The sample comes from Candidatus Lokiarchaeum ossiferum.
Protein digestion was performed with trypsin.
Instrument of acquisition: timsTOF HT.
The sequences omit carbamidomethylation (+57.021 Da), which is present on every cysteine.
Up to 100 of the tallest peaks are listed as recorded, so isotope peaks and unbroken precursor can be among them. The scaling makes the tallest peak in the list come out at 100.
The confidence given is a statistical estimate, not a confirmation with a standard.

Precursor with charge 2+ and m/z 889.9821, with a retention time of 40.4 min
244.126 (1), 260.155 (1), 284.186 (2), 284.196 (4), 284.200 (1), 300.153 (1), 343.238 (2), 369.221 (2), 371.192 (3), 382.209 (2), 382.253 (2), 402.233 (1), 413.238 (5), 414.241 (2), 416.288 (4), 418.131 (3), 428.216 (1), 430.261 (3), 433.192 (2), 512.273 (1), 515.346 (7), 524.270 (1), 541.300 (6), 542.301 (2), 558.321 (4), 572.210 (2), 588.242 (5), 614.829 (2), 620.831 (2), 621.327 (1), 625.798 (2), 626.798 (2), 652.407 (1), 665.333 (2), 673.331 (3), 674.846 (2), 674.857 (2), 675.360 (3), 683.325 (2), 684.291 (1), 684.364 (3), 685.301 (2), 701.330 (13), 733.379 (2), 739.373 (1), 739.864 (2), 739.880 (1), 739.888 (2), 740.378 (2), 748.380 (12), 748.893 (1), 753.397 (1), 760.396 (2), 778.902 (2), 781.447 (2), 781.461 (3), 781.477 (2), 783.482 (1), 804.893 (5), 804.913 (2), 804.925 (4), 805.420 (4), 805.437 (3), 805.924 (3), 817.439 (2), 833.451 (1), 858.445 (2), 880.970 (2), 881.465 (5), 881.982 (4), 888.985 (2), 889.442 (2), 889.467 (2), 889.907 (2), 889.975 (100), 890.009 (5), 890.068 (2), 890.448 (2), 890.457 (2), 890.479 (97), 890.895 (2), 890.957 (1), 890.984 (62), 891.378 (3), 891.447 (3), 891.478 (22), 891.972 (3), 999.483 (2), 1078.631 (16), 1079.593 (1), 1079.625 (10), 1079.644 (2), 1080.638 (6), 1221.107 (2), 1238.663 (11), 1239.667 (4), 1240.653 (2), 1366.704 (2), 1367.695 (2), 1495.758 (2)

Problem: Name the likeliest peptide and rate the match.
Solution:
- GIIEQCPSIEHVAVVK (99%)

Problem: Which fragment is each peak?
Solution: 284.196 (b3), 371.192 (internal IEQ), 413.238 (b4), 414.241 (b4 isotope), 416.288 (y4), 515.346 (y5), 524.270 (b5-NH3), 541.300 (b5), 542.301 (b5 isotope), 652.407 (y6), 673.331 (b12-H2O 2+), 674.857 (y12-H2O 2+), 675.360 (y12-NH3 2+), 683.325 (b6-H2O), 684.291 (b6-NH3), 701.330 (b6), 739.373 (y13-H2O 2+), 739.864 (y13-NH3 2+), 739.880 (y13-H2O 2+ isotope), 740.378 (y13-H2O 2+ 2nd isotope), 748.380 (y13 2+), 781.461 (y7), 804.925 (y14 2+), 805.420 (y14 2+ isotope), 805.924 (y14 2+ 2nd isotope), 880.970 (p-H2O 2+), 881.465 (p-NH3 2+), 889.975 (p 2+), 1078.631 (y10), 1079.625 (y10 isotope), 1079.644 (y10 isotope), 1080.638 (y10 2nd isotope), 1238.663 (y11), 1239.667 (y11 isotope), 1366.704 (y12), 1367.695 (y12 isotope), 1495.758 (y13)

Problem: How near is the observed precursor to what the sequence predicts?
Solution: Calculated m/z 889.9771 implies an error of +5.6 ppm.

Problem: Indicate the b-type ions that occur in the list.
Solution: b3, b4, b5 and b6.

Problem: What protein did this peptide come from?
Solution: Acetate--CoA ligase (NEF87_005086, A0ABY6HZQ2), residues 209 to 224.